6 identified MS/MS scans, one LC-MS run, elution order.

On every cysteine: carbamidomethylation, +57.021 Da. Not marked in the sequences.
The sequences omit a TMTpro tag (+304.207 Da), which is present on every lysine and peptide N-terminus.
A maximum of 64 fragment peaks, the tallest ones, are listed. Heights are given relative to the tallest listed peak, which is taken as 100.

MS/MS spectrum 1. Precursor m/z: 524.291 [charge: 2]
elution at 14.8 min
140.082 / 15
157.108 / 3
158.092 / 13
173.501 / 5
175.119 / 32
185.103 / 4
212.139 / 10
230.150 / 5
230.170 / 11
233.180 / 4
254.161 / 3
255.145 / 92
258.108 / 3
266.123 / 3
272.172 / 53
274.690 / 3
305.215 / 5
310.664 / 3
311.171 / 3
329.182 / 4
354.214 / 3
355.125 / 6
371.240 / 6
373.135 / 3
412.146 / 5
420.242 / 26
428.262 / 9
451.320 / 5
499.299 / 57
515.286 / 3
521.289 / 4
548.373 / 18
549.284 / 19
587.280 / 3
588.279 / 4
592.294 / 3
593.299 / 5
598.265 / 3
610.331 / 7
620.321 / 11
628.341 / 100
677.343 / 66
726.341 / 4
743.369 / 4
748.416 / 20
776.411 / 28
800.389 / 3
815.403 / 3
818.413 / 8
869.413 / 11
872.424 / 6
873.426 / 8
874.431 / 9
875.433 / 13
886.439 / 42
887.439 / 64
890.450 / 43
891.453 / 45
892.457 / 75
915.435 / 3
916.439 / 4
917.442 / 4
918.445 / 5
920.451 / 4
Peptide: DEAGVPR (99%)
Calculated mass: 1046.5681 Da | Measured neutral mass: 1046.567 Da
Peak assignments:
157.108 → y1-H2O
158.092 → y1-NH3
175.119 → y1
254.161 → y2-H2O
255.145 → y2-NH3
258.108 → int. EAG
272.172 → y2
305.215 → cleaved tag
354.214 → y3-NH3
371.240 → y3
420.242 → b1
428.262 → y4
499.299 → y5
515.286 → parent-H2O^2+
521.289 → a2
549.284 → b2
610.331 → y6-H2O
620.321 → b3
628.341 → y6
677.343 → b4
748.416 → a5
776.411 → b5

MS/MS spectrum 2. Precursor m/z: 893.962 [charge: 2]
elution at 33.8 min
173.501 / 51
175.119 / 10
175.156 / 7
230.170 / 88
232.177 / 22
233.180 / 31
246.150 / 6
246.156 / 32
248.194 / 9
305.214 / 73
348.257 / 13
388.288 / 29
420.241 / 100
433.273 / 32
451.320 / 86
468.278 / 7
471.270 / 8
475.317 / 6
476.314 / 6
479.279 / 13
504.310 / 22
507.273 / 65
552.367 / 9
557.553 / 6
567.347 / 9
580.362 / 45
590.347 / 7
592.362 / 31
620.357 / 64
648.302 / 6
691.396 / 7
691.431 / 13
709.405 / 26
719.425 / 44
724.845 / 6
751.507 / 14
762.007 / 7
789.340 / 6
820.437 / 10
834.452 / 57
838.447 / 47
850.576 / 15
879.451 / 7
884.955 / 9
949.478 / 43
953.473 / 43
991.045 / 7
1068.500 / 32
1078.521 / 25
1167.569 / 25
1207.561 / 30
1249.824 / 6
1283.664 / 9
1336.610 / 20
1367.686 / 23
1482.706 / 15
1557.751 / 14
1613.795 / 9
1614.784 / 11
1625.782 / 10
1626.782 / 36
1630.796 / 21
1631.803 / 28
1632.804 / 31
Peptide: DSLVDDEEEK (99%)
Calculated mass: 1785.9129 Da | Measured neutral mass: 1785.909 Da
Peak assignments:
305.214 → cleaved tag
420.241 → b1
451.320 → y1
479.279 → a2
507.273 → b2
580.362 → y2
592.362 → a3
620.357 → b3
691.396 → y3-H2O
691.431 → a4
709.405 → y3
719.425 → b4
820.437 → y4-H2O
834.452 → b5
838.447 → y4
884.955 → parent-H2O^2+
949.478 → b6
953.473 → y5
1068.500 → y6
1078.521 → b7
1167.569 → y7
1207.561 → b8
1336.610 → b9
1367.686 → y9

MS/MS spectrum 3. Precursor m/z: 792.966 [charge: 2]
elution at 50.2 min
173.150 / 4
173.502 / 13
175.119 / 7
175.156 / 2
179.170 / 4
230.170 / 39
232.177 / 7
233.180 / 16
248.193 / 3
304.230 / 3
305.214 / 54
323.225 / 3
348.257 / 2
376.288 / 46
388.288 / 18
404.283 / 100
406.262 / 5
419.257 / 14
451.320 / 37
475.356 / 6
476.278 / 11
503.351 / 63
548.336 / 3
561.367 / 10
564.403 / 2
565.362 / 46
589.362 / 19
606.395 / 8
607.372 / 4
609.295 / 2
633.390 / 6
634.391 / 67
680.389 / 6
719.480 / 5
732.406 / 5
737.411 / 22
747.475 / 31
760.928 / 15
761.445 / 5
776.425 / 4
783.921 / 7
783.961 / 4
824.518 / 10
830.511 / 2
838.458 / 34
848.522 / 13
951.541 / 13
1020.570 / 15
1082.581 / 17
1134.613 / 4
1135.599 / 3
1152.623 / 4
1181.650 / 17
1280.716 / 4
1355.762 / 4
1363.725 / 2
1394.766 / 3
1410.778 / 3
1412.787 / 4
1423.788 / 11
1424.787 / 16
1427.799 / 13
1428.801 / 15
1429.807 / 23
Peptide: VVMITGDNK (99%)
Calculated mass: 1583.9202 Da | Measured neutral mass: 1583.917 Da
Peak assignments:
305.214 → cleaved tag
376.288 → a1
404.283 → b1
451.320 → y1
475.356 → a2
476.278 → y6^2+
503.351 → b2
548.336 → y2-NH3
565.362 → y2
606.395 → a3
634.391 → b3
680.389 → y3
719.480 → a4
737.411 → y4
747.475 → b4
783.961 → parent-H2O^2+
830.511 → b5-H2O
838.458 → y5
848.522 → b5
951.541 → y6
1020.570 → b7
1082.581 → y7
1134.613 → b8
1181.650 → y8

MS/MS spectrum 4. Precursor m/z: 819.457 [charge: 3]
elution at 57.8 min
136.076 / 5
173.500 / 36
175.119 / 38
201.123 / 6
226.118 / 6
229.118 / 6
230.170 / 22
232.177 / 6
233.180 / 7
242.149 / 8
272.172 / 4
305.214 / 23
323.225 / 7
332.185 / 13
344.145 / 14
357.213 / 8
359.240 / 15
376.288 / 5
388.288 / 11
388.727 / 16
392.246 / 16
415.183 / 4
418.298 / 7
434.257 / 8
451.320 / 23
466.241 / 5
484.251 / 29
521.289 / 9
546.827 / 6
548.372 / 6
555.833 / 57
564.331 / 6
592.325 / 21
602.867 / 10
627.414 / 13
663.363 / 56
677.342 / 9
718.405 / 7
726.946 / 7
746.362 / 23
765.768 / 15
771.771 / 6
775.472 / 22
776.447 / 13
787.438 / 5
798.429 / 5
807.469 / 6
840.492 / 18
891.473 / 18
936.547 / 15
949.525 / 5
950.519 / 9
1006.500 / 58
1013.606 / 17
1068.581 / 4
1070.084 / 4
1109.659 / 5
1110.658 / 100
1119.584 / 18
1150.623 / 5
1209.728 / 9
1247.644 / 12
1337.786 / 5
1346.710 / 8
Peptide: SEAALDDLQVPPKPPDR (99%)
Calculated mass: 2455.3568 Da | Measured neutral mass: 2455.349 Da
Peak assignments:
175.119 → y1
201.123 → int. LD-CO
229.118 → int. LD
242.149 → int. LQ
305.214 → cleaved tag
344.145 → int. LDD
392.246 → b1
415.183 → int. ALDD
466.241 → y4-H2O
484.251 → y4
521.289 → b2
546.827 → y7-H2O^2+
555.833 → y7^2+
564.331 → a3
592.325 → b3
627.414 → int. PPK
663.363 → b4
776.447 → b5
891.473 → b6
936.547 → int. PPKPPD
1006.500 → b7
1013.606 → y6
1110.658 → y7
1119.584 → b8
1209.728 → y8
1247.644 → b9
1337.786 → y9
1346.710 → b10

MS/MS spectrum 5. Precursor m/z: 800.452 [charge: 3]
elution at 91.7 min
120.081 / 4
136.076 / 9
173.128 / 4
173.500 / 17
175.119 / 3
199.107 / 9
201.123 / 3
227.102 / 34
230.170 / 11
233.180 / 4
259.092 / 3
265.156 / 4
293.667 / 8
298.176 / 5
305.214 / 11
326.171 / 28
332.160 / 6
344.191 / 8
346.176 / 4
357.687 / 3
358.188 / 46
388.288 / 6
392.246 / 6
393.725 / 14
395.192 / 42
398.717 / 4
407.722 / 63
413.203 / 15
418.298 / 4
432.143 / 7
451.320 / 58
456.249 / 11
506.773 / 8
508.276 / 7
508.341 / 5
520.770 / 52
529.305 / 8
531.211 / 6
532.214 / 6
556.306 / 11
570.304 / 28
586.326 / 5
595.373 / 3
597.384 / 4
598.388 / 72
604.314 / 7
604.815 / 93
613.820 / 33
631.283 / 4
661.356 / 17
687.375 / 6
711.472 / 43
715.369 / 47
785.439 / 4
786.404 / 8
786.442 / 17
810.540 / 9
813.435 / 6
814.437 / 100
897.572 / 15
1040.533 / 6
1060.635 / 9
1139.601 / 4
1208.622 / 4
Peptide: SHGEVPEVSIYSVIFK (99%)
Calculated mass: 2398.3393 Da | Measured neutral mass: 2398.334 Da
Peak assignments:
120.081 → imm(F)
136.076 → imm(Y)
173.128 → int. SI-CO
199.107 → int. PE-CO
201.123 → int. SI
227.102 → int. PE
265.156 → b2^2+
293.667 → b3^2+
305.214 → cleaved tag
326.171 → int. EVP
358.188 → b4^2+
392.246 → b1
398.717 → b5-H2O^2+
407.722 → b5^2+
413.203 → int. PEVS
451.320 → y1
456.249 → b6^2+
520.770 → b7^2+
529.305 → b2
570.304 → b8^2+
586.326 → b3
598.388 → y2
604.815 → b9-H2O^2+
613.820 → b9^2+
661.356 → b10-H2O^2+
687.375 → a4
711.472 → y3
715.369 → b4
786.404 → b12-H2O^2+
786.442 → a5
810.540 → y4
814.437 → b5
897.572 → y5
1040.533 → b7
1060.635 → y6
1139.601 → b8
1208.622 → b9-H2O

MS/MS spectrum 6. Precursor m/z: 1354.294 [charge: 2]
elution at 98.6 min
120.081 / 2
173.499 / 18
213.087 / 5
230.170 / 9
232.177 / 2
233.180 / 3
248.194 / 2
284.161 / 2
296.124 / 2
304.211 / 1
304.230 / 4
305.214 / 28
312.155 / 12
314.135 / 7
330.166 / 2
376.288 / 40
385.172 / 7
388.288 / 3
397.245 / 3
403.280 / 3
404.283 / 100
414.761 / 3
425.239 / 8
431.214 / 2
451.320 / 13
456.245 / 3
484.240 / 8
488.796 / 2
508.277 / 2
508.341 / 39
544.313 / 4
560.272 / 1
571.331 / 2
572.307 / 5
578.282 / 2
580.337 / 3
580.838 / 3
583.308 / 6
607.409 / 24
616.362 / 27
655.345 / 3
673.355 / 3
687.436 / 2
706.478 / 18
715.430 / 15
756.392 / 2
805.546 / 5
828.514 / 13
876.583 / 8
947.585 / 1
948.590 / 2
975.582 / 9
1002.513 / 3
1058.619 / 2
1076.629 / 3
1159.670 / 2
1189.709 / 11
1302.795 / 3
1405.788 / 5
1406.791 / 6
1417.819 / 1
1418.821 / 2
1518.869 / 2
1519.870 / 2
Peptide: VPDVLFTTIDLPTDAVVVGK (99%)
Calculated mass: 2706.5705 Da | Measured neutral mass: 2706.573 Da
Peak assignments:
120.081 → imm(F)
213.087 → int. PD
296.124 → int. PTD-H2O
305.214 → cleaved tag
312.155 → int. PDV
314.135 → int. PTD
330.166 → int. TID
376.288 → a1
385.172 → int. PTDA
404.283 → b1
425.239 → int. PDVL
431.214 → int. TTID
451.320 → y1
484.240 → int. PTDAV
508.341 → y2
572.307 → int. PDVLF
583.308 → int. PTDAVV
607.409 → y3
616.362 → b3
673.355 → int. PDVLFT
687.436 → a4
706.478 → y4
715.430 → b4
805.546 → y5
828.514 → b5
876.583 → y6
947.585 → a6
975.582 → b6
1058.619 → b7-H2O
1076.629 → b7
1159.670 → b8-H2O
1189.709 → y9
1302.795 → y10
1405.788 → b10
1406.791 → b10 isotope
1417.819 → y11
1418.821 → y11 isotope
1518.869 → b11
1519.870 → b11 isotope

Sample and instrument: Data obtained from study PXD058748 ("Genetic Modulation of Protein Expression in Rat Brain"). Sample species: Rattus norvegicus. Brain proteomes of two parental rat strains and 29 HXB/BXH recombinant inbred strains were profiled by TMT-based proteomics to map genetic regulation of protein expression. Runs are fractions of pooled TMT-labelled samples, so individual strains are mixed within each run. The sample: material: whole brain. Digestion of the proteins employed trypsin. Spectra from Orbitrap Fusion, fragmentation method HCD.